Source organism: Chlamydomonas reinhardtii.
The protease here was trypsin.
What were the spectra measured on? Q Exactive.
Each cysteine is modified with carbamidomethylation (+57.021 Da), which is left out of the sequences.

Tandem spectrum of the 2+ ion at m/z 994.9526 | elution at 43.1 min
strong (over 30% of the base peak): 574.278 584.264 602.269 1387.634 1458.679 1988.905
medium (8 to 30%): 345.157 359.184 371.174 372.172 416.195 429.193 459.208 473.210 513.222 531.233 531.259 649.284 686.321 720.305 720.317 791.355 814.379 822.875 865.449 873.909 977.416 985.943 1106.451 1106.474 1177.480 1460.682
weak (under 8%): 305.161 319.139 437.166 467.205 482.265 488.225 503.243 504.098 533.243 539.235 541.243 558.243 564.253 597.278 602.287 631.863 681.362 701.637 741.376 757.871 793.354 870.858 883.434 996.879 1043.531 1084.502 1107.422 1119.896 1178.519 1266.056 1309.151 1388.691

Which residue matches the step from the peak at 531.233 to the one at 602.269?
The gap amounts to 71.036; the matching residue is alanine (A) at residue mass 71.037.

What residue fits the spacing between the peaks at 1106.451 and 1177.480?
The peaks are 71.029 apart, matching alanine (A) with residue mass 71.037.

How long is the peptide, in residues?
Residues: 18.

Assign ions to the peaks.
649.284 y5, 720.317 y6 +A, 791.355 y7 +A, 977.416 y9 +GE, 1106.451 y10 +E, 1177.480 y11 +A, 1387.634 y13 +PL, 1458.679 y14 +A, 822.875 y15^2+ +W, 345.157 b3 +GWT, 531.233 b4 +W, 602.269 b5 +A, 883.434 b8 +PLA, 814.379 y15-NH3^2+, 513.222 b4-H2O, 584.264 b5-H2O, 865.449 b8-H2O, 503.243 a4, 574.278 a5, 985.943 prec-H2O^2+, 1988.905 prec

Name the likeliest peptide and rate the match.
GWTWAPLAEGEAASEEER (99%)

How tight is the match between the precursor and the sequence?
We calculate m/z 994.9529, so the error is -0.3 ppm.

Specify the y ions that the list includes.
y5, y6, y7, y9, y10, y11, y13, y14 and y15.

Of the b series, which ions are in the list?
b3, b4, b5 and b8.